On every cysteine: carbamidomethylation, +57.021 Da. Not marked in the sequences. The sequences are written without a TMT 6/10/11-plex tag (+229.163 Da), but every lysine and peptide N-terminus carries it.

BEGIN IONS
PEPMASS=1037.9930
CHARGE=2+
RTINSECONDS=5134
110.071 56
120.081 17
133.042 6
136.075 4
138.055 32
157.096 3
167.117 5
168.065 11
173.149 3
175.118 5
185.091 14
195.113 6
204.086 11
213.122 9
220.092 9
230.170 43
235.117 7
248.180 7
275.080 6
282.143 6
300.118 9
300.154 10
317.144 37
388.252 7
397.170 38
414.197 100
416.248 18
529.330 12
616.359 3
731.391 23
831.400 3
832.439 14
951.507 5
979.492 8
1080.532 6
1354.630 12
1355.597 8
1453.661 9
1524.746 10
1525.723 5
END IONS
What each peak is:
* 220.092 = y2
* 317.144 = y3
* 414.197 = y4
* 416.248 = b1
* 529.330 = b2
* 616.359 = b3
* 731.391 = b4
* 832.439 = b5
* 979.492 = b6
* 1354.630 = b9
* 1524.746 = b11
* 831.400 = b12^2
* 300.118 = y3-17
* 397.170 = y4-17
* 388.252 = a1
* 951.507 = a6
* 157.096 = internal-PS-28
* 167.117 = internal-PP-28
* 185.091 = internal-PS
* 195.113 = internal-PP
* 235.117 = internal-HP
* 275.080 = internal-CN
* 282.143 = internal-PPS
* 110.071 = H immonium
* 120.081 = F immonium
* 133.042 = C(cam) immonium
* 230.170 = cleaved tag
Possible identities:
1) WLSDTFTCNVAHPPSN (confidence 0.99)
Mods: only the fixed ones
Monoisotopic mass: 2073.9781 Da
Precursor error: -3.2 ppm
Share of listed intensity explained: 80%
Backbone bonds with an ion: 11 of 15
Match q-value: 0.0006
Neutral mass: 2073.971 Da

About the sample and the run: The sample originates from Felis catus. The study looks for serum protein biomarkers of feline primary cardiomyopathy with congestive heart failure. Serum from cats with cardiomyopathy and congestive heart failure, cats with asymptomatic cardiomyopathy and healthy cats was compared by TMT-based quantitative proteomics. Each run is a TMT sixplex pool of five samples plus a pooled internal standard. The proteins had been digested by trypsin. Acquired on Q Exactive.